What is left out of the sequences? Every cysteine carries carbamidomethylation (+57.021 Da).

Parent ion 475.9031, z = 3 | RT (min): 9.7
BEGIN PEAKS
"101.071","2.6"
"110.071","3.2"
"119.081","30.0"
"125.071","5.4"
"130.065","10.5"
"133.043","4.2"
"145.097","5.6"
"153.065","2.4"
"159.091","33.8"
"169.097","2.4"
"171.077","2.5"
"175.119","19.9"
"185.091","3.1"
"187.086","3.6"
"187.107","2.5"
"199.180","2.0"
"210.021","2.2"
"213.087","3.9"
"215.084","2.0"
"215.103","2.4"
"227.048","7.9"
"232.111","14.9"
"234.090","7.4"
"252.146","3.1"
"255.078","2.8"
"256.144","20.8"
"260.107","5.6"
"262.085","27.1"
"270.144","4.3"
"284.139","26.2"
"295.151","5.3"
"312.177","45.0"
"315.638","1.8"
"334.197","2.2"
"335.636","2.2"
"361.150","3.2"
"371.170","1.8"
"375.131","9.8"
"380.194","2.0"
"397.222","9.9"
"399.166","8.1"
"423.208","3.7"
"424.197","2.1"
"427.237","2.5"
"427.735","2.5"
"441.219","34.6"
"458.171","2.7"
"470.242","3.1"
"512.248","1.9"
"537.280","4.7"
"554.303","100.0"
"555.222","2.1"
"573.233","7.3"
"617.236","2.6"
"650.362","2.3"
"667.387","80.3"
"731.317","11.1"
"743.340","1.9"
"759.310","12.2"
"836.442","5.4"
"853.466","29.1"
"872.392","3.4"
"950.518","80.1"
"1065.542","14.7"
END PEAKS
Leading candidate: TCVDPWLLEHR [secure, 99%]
Mods: only the fixed ones
Chemical formula: C63H96N18O18S
Monoisotopic mass: 1424.6871 Da
Error: +0.3 ppm
Explained intensity: 87%
Bonds covered: 9 of 10
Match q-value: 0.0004
Fragment matches:
- y4, 554.303
- y5, 667.387
- y7, 950.518
- y2, 312.177
- y3, 441.219
- imm. W, 159.091
- y6, 853.466
- b2, 262.085
- PW internal, 284.139
- PW-CO internal, 256.144
- y1, 175.119
- CV-CO internal, 232.111
- y8, 1065.542
- b6, 759.310
- a6, 731.317
- PWL internal, 397.222
- CVD internal, 375.131
- DPW internal, 399.166
- a2, 234.090
- b5, 573.233
- CV internal, 260.107
- y6-NH3, 836.442
- y2-NH3, 295.151
- y4-NH3, 537.280
- imm. C(cam), 133.043
- DP internal, 213.087
- y3-H2O, 423.208
- b7, 872.392
- imm. H, 110.071
- b3, 361.150
- DP-CO internal, 185.091
- b4-H2O, 458.171
- VD-CO internal, 187.107
- y6++ isotope, 427.735
- y6++, 427.237
- VD internal, 215.103
- y5-NH3, 650.362
- y5++, 334.197
- b5-H2O, 555.222
- y3-NH3, 424.197
- LEH internal, 380.194
- DPWL internal, 512.248

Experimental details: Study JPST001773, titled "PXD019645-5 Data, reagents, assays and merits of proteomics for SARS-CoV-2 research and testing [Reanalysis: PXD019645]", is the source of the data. Peptides were produced with trypsin as the protease. Instrument of acquisition: Orbitrap Fusion Lumos.